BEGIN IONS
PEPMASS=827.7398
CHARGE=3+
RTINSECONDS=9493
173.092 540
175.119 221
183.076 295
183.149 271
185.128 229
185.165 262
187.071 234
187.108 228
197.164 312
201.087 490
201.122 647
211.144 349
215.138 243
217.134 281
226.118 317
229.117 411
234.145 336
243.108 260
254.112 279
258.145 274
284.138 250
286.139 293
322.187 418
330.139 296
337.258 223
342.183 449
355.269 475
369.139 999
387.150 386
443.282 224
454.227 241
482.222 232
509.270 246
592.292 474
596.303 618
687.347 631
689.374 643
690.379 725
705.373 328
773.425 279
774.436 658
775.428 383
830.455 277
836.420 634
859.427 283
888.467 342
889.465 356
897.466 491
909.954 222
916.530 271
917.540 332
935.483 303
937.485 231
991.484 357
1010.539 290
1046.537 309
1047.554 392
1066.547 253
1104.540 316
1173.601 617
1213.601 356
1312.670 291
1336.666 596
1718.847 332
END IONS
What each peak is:
y2 +SK	234.145
y4 +FQ	509.270
y5 +S	596.303
y8 +STI	897.466
y9 +L	1010.539
y10 +Y	1173.601
y11 +Y	1336.666
y14²⁺ +PFH	859.427
y15²⁺ +T	909.954
y16²⁺ +Y	991.484
b2 +EA	201.087
b4 +AD	387.150
b2-H2O	183.076
b3-H2O	254.112
b4-H2O	369.139
b5-H2O	482.222
a2	173.092
Top candidate: EAADIYTPFHYYLSTISFQSK [99%]
Mods: none | Theoretical neutral mass: 2480.1900 Da | Mass error: +3.1 ppm | Cleavages seen: 12 of 20 | Protein's organism: Saccharomyces cerevisiae | Stretches of unproven order: E1-A2, A3-D4, P8-H10, S14-I16, F18-Q19, S20-K21

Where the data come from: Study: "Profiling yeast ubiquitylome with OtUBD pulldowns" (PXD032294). Derived from Saccharomyces cerevisiae. Sample conditions: material: whole cell lysate, affinity pulldown eluate; medium: YPD; time: mid-exponential phase. The protein sample was treated with trypsin for digestion. Run on Q Exactive.